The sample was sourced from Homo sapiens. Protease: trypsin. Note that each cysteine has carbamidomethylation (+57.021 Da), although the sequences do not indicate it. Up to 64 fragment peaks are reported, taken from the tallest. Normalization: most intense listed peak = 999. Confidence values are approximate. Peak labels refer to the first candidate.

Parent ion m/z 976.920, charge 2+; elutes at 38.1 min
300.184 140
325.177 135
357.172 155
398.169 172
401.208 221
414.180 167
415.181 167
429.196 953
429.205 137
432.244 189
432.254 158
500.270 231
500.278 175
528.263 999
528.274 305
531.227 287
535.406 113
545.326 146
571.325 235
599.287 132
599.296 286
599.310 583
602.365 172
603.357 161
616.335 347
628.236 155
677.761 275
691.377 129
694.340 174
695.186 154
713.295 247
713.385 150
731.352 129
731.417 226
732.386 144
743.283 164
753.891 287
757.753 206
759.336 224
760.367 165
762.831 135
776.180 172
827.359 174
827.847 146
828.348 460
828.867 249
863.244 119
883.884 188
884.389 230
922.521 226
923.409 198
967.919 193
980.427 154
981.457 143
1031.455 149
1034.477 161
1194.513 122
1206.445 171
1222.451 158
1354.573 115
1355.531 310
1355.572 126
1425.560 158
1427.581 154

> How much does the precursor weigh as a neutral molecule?
Multiplying (m/z − 1.00728) by 2 gives a neutral mass of 1951.825 Da.

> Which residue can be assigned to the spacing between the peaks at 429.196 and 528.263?
A gap of 99.067 fits valine (V), residue mass 99.068.

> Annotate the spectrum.
  528.263 b5
  429.196 b4
  599.310 b6
  677.761 y11++
  713.295 y12++
  500.270 a5
  884.389 y15++ isotope
  759.336 b7
  967.919 p-H2O++
  432.244 y4
  883.884 y15++
  827.359 y14++
  415.181 int. EGID
  1222.451 b10
  1425.560 y12
  713.385 y7-H2O
  1031.455 y9
  545.326 y5
  762.831 y13++
  1194.513 y10

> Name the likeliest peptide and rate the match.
{"ADIEVACYGY[Phospho]EGIDAVK": "95%"}